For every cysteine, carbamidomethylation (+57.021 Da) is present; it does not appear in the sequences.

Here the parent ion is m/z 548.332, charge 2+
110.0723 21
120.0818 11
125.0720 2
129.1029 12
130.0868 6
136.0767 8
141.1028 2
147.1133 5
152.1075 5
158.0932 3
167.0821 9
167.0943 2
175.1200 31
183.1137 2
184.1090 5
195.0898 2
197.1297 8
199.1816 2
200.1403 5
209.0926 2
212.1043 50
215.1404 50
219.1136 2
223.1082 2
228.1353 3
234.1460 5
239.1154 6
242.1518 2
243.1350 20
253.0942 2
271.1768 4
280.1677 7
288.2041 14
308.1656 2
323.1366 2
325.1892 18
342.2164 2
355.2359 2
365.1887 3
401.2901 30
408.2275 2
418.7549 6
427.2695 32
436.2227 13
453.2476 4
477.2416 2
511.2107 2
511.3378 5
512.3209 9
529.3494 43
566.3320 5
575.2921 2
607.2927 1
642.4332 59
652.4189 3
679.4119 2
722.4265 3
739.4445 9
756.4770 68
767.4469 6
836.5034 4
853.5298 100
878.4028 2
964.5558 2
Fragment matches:
175.1200 → y1 +R
288.2041 → y2 +I
401.2901 → y3 +L
529.3494 → y4 +Q
642.4332 → y5 +I
756.4770 → y6 +N
853.5298 → y7 +P
427.2695 → y7^2+
243.1350 → b2 +LE
158.0932 → y1-NH3
271.1768 → y2-NH3
511.3378 → y4-H2O
512.3209 → y4-NH3
739.4445 → y6-NH3
836.5034 → y7-NH3
418.7549 → y7-NH3^2+
964.5558 → y8-H2O
436.2227 → b4-H2O
215.1404 → a2
184.1090 → PN-CO internal
200.1403 → NI-CO internal
212.1043 → PN internal
228.1353 → NI internal
242.1518 → IQ internal
325.1892 → PNI internal
355.2359 → IQL internal
453.2476 → PNIQ internal
566.3320 → PNIQL internal
Candidates, best first:
1. LEPNIQLIR	confident
Modifications: none
Elemental formula: C49H86N14O14
Calculated mass: 1094.6448 Da
Share of listed intensity explained: 79%
Observed mass: 1094.649 Da
Residues whose order the peaks leave open: L1-E2

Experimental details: The specimen is from Homo sapiens. Fragmented by HCD.